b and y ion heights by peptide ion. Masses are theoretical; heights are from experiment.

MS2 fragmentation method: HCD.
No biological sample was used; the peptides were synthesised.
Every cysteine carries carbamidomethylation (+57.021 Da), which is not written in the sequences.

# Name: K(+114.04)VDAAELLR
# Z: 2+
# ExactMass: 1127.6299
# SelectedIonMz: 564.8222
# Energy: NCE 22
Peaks
954.525,7.0 [b8]; 886.499,10.0 [y8]; 841.441,4.0 [b7]; 787.431,100.0 [y7]; 672.404,15.0 [y6]; 601.367,11.0 [y5]
599.315,5.0 [b5]; 530.330,6.0 [y4]; 528.278,6.0 [b4]; 457.241,13.0 [b3]; 401.287,7.0 [y3]; 342.214,34.0 [b2]
288.203,6.0 [y2]; 175.119,5.0 [y1]
$$$$

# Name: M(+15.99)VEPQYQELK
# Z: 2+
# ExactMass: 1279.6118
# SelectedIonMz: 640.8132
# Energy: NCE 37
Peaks
1133.584,2.0 [y9]; 1034.515,14.0 [y8]; 905.473,100.0 [y7]; 808.420,10.0 [y6]; 764.328,1.0 [b6]; 680.361,46.0 [y5]
601.265,5.0 [b5]; 517.298,15.0 [y4]; 473.206,2.0 [b4]; 453.240,11.0 [y7(2+)]; 389.239,13.0 [y3]; 376.154,76.0 [b3]
260.197,27.0 [y2]; 247.111,100.0 [b2]; 147.113,24.0 [y1]
$$$$

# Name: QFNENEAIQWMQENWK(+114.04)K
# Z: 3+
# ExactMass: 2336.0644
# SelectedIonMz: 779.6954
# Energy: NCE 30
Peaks
1504.737,7.0 [y10]; 1391.652,21.0 [y9]; 1263.594,77.0 [y8]; 1260.564,5.0 [b10]; 1077.515,94.0 [y7]; 1074.485,24.0 [b9]
1031.476,7.0 [y15(2+)]; 974.455,4.0 [y14(2+)]; 946.474,100.0 [y6]; 909.933,10.0 [y13(2+)]; 852.912,8.0 [y12(2+)]; 833.342,44.0 [b7]
818.416,74.0 [y5]; 788.390,5.0 [y11(2+)]; 762.305,27.0 [b6]; 752.872,8.0 [y10(2+)]; 696.330,13.0 [y9(2+)]; 689.373,52.0 [y4]
633.263,11.0 [b5]; 632.301,16.0 [y8(2+)]; 575.330,31.0 [y3]; 539.261,16.0 [y7(2+)]; 519.220,6.0 [b4]; 390.177,4.0 [b3]
389.251,52.0 [y2]; 276.134,15.0 [b2]; 147.113,32.0 [y1]
$$$$

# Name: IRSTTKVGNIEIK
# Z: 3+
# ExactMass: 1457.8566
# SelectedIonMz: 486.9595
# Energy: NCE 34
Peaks
1199.674,2.0 [b11]; 957.548,3.0 [b9]; 900.551,3.0 [y8]; 843.505,3.0 [b8]; 786.483,6.0 [b7]; 772.456,38.0 [y7]
687.415,74.0 [b6]; 673.388,100.0 [y6]; 656.883,7.0 [b12(2+)]; 616.366,12.0 [y5]; 600.341,33.0 [b11(2+)]; 595.343,3.0 [y11(2+)]
559.320,66.0 [b5]; 535.819,18.0 [b10(2+)]; 502.324,11.0 [y4]; 501.303,2.0 [y9(2+)]; 479.277,15.0 [b9(2+)]; 458.272,17.0 [b4]
450.779,5.0 [y8(2+)]; 422.256,11.0 [b8(2+)]; 393.745,51.0 [b7(2+)]; 389.239,14.0 [y3]; 386.732,5.0 [y7(2+)]; 357.224,4.0 [b3]
344.211,8.0 [b6(2+)]; 270.192,9.0 [b2]; 260.197,67.0 [y2]; 147.113,64.0 [y1]
$$$$

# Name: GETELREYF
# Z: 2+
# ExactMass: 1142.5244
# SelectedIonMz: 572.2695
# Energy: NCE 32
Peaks
978.453,27.0 [b8]; 957.468,100.0 [y7]; 856.420,56.0 [y6]; 815.389,30.0 [b7]; 727.377,91.0 [y5]; 686.347,11.0 [b6]
614.293,35.0 [y4]; 489.730,2.0 [b8(2+)]; 479.237,3.0 [y7(2+)]; 417.162,2.0 [b4]; 329.150,12.0 [y2]; 288.119,11.0 [b3]
187.071,49.0 [b2]; 166.086,54.0 [y1]
$$$$

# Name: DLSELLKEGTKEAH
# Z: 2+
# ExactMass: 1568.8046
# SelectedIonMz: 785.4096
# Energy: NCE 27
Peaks
1414.742,16.9 [b13]; 1125.626,4.6 [y10]; 1012.542,9.2 [y9]; 928.499,9.2 [b8]; 899.458,23.1 [y8]; 771.363,15.4 [y7]
727.896,13.8 [y13(2+)]; 707.875,7.7 [b13(2+)]; 671.361,23.1 [b6]; 642.321,12.3 [y6]; 627.838,6.2 [y11(2+)]; 563.317,6.2 [y10(2+)]
558.277,16.9 [b5]; 445.193,10.8 [b4]; 356.156,4.6 [y3]; 316.150,4.6 [b3]; 229.118,9.2 [b2]; 227.114,13.8 [y2]
156.077,100.0 [y1]
$$$$

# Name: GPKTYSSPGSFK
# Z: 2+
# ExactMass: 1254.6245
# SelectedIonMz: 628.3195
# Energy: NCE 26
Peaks
1109.526,10.0 [b11]; 1101.557,20.0 [y10]; 973.463,100.0 [y9]; 962.458,8.0 [b10]; 875.426,2.0 [b9]; 872.415,68.0 [y8]
721.352,13.0 [b7]; 709.352,38.0 [y7]; 634.320,7.0 [b6]; 622.320,19.0 [y6]; 599.809,15.0 [y11(2+)]; 551.282,42.0 [y10(2+)]
547.287,15.0 [b5]; 535.287,35.0 [y5]; 438.235,2.0 [y4]; 384.224,32.0 [b4]; 381.213,4.0 [y3]; 294.181,10.0 [y2]
283.176,47.0 [b3]; 155.081,27.0 [b2]; 147.113,9.0 [y1]
$$$$

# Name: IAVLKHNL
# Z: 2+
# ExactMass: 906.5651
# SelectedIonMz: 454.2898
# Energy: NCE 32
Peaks
794.488,54.0 [y7]; 776.478,5.0 [b7]; 723.451,50.0 [y6]; 662.435,2.0 [b6]; 624.383,56.0 [y5]; 511.299,49.0 [y4]
397.748,44.0 [y7(2+)]; 397.281,2.0 [b4]; 388.742,5.0 [b7(2+)]; 383.204,100.0 [y3]; 362.229,28.0 [y6(2+)]; 312.695,9.0 [y5(2+)]
284.197,19.0 [b3]; 246.145,12.0 [y2]; 185.128,82.0 [b2]; 132.102,3.0 [y1]
$$$$

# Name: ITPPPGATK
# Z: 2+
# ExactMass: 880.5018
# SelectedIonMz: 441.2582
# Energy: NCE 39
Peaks
667.377,28.0 [y7]; 570.325,100.0 [y6]; 473.272,55.0 [y5]; 376.219,8.0 [y4]; 334.192,18.0 [y7(2+)]; 319.198,3.0 [y3]
285.666,35.0 [y6(2+)]; 248.160,7.0 [y2]; 237.140,5.0 [y5(2+)]; 215.139,12.0 [b2]; 147.113,8.0 [y1]
$$$$